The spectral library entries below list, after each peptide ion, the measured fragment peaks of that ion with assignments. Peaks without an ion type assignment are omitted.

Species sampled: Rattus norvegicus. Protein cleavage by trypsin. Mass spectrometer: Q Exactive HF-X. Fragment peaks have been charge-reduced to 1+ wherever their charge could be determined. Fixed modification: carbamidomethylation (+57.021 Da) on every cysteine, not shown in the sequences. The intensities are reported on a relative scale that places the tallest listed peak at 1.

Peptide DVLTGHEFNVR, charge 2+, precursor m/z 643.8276
(110.0718 0.42) (H immonium)
(120.0813 0.42) (F immonium)
(175.1187 0.39) (y1)
(187.1083 1.00) (a2)
(215.1018 0.78) (b2)
(328.1877 0.12) (b3)
(429.7132 0.16) (y7++)
(535.2973 0.32) (y4)
(536.7778 0.14) (y9++)
(664.3420 0.49) (y5)
(801.4005 0.65) (y6)
(858.4233 0.78) (y7)
(959.4659 0.95) (y8)
(1072.5494 0.34) (y9)
Chance of being right: 99%

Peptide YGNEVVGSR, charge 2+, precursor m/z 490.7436
(102.0558 0.04) (E immonium)
(112.0876 0.03) (R-NH3 immonium)
(136.0759 1.00) (Y immonium)
(158.0925 0.05) (y1-NH3)
(172.0716 0.02) (int GN)
(175.1192 0.19) (y1)
(193.0971 0.07) (a2)
(216.0988 0.08) (int NE-CO)
(221.0928 0.11) (b2)
(226.0817 0.03) (int NE-H2O)
(244.0915 0.07) (int NE)
(301.1142 0.04) (int GNE)
(302.1497 0.05) (y3-NH3)
(319.1731 0.21) (y3)
(335.1331 0.07) (b3)
(343.1603 0.03) (int NEV)
(401.2194 0.02) (y4-NH3)
(418.2420 0.35) (y4)
(464.1772 0.03) (b4)
(517.3098 0.22) (y5)
(628.3412 0.06) (y6-H2O)
(646.3532 0.14) (y6)
(800.3946 0.07) (y8-NH3)
(817.4156 0.34) (y8)
Chance of being right: 99%

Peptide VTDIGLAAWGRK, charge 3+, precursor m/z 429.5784
(129.1027 0.15) (y1-H2O)
(147.1132 0.16) (y1)
(159.0910 0.09) (W immonium)
(173.1286 0.34) (a2)
(183.1138 0.07) (b2-H2O)
(201.1235 0.95) (b2)
(286.1397 0.10) (int DIG)
(298.1376 0.21) (b3-H2O)
(316.1480 0.14) (b3)
(343.2064 0.09) (y3-NH3)
(344.6981 0.06) (y6++)
(360.2340 0.19) (y3)
(387.1891 0.10) (int TDIG)
(529.2864 0.08) (y4-NH3)
(546.3148 0.39) (y4)
(617.3529 0.56) (y5)
(671.3649 0.07) (y6-NH3)
(688.3876 1.00) (y6)
(801.4799 0.32) (y7)
Chance of being right: 99%